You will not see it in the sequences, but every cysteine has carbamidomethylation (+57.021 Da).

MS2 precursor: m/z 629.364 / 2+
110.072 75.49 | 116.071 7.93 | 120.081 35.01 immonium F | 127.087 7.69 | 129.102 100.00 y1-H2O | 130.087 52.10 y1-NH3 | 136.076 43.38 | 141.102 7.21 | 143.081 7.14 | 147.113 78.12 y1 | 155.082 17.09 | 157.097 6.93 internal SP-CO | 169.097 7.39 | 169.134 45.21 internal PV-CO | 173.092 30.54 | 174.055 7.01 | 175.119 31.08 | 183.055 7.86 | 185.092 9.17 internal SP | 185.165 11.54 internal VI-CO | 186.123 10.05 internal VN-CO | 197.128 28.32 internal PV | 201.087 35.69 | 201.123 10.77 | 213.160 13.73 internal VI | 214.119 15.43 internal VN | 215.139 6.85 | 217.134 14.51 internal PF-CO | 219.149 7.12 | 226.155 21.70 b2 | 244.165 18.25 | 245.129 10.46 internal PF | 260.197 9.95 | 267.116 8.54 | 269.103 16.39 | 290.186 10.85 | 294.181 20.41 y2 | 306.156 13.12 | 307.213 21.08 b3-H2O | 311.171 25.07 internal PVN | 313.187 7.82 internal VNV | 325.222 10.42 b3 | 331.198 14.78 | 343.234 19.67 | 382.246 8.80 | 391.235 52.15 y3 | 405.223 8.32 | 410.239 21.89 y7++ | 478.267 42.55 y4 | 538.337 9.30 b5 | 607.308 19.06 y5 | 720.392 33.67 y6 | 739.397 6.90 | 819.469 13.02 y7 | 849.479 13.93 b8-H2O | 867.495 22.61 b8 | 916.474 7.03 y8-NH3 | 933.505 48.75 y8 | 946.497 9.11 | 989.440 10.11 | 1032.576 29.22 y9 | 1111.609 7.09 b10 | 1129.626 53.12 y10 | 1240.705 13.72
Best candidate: KPVNVIESPFK (prob. 99%)
Chemical formula: C59H96N14O16
Monoisotopic mass: 1256.7129 Da
Intensity explained: 66%
Backbone bonds with an ion: 10 of 10
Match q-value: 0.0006
Neutral mass: 1256.713 Da
Order not shown by the fragments: none

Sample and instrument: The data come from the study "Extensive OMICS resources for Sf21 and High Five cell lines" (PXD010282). The study covers Spodoptera frugiperda and Trichoplusia ni. The proteins underwent trypsin digestion. These are deconvoluted peaks, so an ion of higher charge, the precursor included, can appear at its 1+ m/z.